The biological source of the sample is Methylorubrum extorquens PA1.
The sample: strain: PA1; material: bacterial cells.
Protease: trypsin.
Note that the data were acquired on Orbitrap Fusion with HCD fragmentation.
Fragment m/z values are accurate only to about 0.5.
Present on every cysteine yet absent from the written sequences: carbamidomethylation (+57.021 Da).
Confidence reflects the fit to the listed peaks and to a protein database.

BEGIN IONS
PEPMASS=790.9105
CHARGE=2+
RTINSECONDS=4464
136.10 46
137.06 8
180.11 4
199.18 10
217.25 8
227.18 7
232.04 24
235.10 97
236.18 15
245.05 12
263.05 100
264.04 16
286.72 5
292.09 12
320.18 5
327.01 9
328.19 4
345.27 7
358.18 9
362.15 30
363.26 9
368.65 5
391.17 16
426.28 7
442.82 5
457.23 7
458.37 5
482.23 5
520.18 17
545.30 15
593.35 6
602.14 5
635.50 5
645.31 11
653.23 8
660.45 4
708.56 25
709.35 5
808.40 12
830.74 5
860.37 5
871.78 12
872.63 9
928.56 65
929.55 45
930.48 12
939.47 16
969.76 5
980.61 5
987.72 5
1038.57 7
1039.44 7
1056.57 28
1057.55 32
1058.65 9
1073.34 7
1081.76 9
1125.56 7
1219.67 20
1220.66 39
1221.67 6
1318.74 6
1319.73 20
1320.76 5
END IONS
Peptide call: YVVYQGYYSLIGR (99%)
Elemental formula: C76H109N17O20
Precursor error: +1.9 ppm
Backbone bonds with an ion: 9 of 12
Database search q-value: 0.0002
Observed mass: 1579.806 Da
Stretches of unproven order: Y1-V2, S9-L10, G12-R13
Fragment ions: y2 = 232.04, y3 = 345.27, y5 = 545.30, y6 = 708.56, y7 = 871.78, y8 = 928.56, y9 = 1056.57, y10 = 1219.67, y11 = 1318.74, b2 = 263.05, b3 = 362.15, b5 = 653.23, y9-H2O = 1038.57, b2-H2O = 245.05, b5-H2O = 635.50, a2 = 235.10, b3 iso1 = 363.26, y8 iso1 = 929.55